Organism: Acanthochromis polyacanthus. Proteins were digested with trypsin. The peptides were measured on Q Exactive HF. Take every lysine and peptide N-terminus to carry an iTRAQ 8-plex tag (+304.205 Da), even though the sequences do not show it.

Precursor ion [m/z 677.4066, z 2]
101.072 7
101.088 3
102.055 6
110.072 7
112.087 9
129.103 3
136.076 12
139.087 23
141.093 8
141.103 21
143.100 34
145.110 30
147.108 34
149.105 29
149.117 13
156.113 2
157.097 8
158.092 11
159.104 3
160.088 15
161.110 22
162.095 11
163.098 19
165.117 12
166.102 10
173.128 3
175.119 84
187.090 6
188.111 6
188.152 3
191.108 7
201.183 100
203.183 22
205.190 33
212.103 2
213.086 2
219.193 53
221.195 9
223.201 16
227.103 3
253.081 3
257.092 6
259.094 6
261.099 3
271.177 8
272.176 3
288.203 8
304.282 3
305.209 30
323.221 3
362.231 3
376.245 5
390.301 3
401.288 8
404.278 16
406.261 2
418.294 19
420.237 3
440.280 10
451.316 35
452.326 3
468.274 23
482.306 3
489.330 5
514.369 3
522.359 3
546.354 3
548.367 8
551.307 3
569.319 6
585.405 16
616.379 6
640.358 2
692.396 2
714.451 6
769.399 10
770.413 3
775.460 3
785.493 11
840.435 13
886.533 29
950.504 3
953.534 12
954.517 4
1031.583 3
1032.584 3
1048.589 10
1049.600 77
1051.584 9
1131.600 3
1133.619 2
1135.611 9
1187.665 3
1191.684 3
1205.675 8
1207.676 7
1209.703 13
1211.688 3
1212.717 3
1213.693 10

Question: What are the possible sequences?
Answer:
- YTAEALLLR (prob. 99%)

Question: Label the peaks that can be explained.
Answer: immonium E = 102.055 | immonium R-NH3 = 112.087 | immonium Y = 136.076 | y(1)-NH3 = 158.092 | y(1) = 175.119 | y(2)-NH3 = 271.177 | y(2) = 288.203 | tag ion = 305.209 | y(3) = 401.288 | a(1) = 440.280 | b(1) = 468.274 | y(4) = 514.369 | b(2)-H2O = 551.307 | b(2) = 569.319 | y(5) = 585.405 | b(3) = 640.358 | y(6) = 714.451 | b(4) = 769.399 | y(7) = 785.493 | b(5) = 840.435 | y(8) = 886.533 | b(6) = 953.534 | b(7)-H2O = 1048.589

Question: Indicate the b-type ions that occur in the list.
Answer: b1, b2, b3, b4, b5 and b6.

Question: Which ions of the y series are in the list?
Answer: y1, y2, y3, y4, y5, y6, y7 and y8.